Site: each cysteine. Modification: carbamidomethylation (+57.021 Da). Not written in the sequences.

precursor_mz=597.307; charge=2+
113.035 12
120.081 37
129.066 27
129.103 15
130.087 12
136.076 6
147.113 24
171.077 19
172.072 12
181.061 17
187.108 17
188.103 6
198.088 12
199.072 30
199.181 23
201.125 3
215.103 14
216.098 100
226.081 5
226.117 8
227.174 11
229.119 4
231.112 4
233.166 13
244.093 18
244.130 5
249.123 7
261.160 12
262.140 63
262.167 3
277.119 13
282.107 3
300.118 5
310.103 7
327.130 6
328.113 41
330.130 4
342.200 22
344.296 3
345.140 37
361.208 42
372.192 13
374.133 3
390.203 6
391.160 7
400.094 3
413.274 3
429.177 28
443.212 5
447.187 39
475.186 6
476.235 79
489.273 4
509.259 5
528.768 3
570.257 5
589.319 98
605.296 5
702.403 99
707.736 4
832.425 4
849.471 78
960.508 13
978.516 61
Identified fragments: 216.10: b2; 702.40: y6; 589.32: y5; 476.24: y4; 849.47: y7; 262.14: y2; 978.52: y8; 361.21: y3; 328.11: b3-NH3; 345.14: b3; 120.08: immonium F; 199.07: b2-NH3; 147.11: y1; 199.18: int LI-CO; 342.20: int LID; 244.09: int NE; 187.11: int DV-CO; 129.10: y1-H2O; 215.10: int DV; 277.12: int EF; 233.17: int FL-CO; 372.19: int EFL-H2O; 960.51: y8-H2O; 261.16: int FL; 198.09: b2-H2O; 130.09: y1-NH3; 227.17: int LI; 391.16: int NEF; 249.12: int EF-CO; 390.20: int EFL; 188.10: a2; 475.19: b4-NH3; 327.13: b3-H2O; 244.13: y2-H2O; 605.30: b5; 443.21: int IDVD; 226.08: int NE-H2O; 229.12: int ID; 489.27: int FLID; 330.13: int DVD; 201.13: int ID-CO
Top candidate: TNEFLIDVDK (high)
Mods: none; Elemental formula: C53H84N12O19; Explained intensity: 83%; Bonds covered: 8 of 9; Measured neutral mass: 1192.599 Da

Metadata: Sample: Homo sapiens. Method used for fragmentation: HCD.